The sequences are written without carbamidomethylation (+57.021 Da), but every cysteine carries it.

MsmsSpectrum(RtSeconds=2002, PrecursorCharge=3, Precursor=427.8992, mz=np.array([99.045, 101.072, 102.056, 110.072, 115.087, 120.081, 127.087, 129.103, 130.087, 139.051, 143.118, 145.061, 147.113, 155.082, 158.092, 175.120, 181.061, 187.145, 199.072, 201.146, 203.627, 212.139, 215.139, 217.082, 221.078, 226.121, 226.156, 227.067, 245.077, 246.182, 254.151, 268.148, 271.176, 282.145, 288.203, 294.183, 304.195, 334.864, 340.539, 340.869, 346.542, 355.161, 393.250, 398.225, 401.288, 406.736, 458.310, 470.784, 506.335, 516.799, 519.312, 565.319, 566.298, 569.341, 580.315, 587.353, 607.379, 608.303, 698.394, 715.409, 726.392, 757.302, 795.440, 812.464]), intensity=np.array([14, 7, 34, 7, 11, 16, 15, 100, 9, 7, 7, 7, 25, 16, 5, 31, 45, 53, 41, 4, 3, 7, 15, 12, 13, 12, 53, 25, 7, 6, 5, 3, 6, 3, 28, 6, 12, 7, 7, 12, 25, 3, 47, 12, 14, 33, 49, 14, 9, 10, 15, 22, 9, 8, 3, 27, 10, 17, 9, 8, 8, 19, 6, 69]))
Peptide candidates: {"EDPKPQEGLLR": 0.99}
Precursor error: +2.6 ppm
Peak annotations: y1 at 175.120, y2 at 288.203, y3 at 401.288, y3^2 at 201.146, y4 at 458.310, y5 at 587.353, y5^2 at 294.183, y6 at 715.409, y7 at 812.464, y7^2 at 406.736, y8^2 at 470.784, y9^2 at 519.312, y9^3 at 346.542, b2 at 245.077, y1-NH3 at 158.092, y2-NH3 at 271.176, y5-H2O at 569.341, y7-NH3 at 795.440, y7-NH3^2 at 398.225, b2-H2O at 227.067, a1 at 102.056, a2 at 217.082, int. PQE at 355.161, Q immonium at 101.072

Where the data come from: Sample: Homo sapiens. Experimental condition: treatment: SP1 motif DNA; method: label-free; digestion: trypsin and LysC. Protein digestion was performed with trypsin. These are HCD spectra.